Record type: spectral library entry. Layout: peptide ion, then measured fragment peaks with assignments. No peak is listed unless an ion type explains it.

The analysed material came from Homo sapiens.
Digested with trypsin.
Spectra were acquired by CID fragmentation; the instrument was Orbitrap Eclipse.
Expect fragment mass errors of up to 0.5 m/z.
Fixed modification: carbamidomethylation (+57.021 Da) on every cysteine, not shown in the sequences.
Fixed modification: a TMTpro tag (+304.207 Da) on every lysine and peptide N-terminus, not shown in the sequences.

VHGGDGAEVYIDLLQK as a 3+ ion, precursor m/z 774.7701
451.34 : 60 y1
579.43 : 53 y2
645.38 : 21 b10^2
675.48 : 13 y3-NH3
692.51 : 29 y3
702.07 : 27 b11^2
759.47 : 26 b12^2
816.05 : 100 b13^2
872.41 : 71 b14^2
920.57 : 13 y5
936.40 : 71 b15^2
Confidence: 99%